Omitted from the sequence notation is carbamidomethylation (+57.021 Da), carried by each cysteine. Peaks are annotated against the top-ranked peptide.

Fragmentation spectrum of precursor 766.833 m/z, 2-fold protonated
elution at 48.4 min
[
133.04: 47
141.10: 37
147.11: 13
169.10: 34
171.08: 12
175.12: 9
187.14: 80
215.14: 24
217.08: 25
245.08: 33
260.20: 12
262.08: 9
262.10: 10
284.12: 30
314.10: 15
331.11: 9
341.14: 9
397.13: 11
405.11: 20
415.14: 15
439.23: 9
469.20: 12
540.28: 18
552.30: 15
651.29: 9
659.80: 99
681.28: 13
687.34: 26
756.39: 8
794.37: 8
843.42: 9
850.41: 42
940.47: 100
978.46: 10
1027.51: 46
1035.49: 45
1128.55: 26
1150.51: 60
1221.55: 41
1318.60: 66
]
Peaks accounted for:
y(1) +K 147.11
y(2) +L 260.20
y(4) +YE 552.30
y(6) +GF 756.39
y(7) +S 843.42
y(8) +P 940.47
y(9) +S 1027.51
y(10) +T 1128.55
b(2) +DE 245.08
b(3) +C 405.11
a(2) 217.08
internal PSGFYE 681.28
imm. C(cam) 133.04
Possible identities:
1. DECTSPSGFYELK, firm
Elemental formula: C66H97N15O25S; Order not fixed by the main ion series: D1-E2, G8-F9, Y10-E11
Another precursor seems to contribute: TIPADGQYFTYTR/2 at m/z 766.87, with y(1) 175.12, b(2) 215.14, y(3) 439.23, y(4) 540.28, y(5) 687.34, y(6) 850.41, y(7) 978.46, y(8) 1035.49, y(9) 1150.51, y(10) 1221.55, y(11) 1318.60

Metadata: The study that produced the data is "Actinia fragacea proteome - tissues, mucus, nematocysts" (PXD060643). Sample: Actinia fragacea. Recorded for this sample: material: nematocysts; extract: SDT buffer protein extract, trypsin digest. Protease: trypsin. For these measurements the instrument was Q Exactive HF.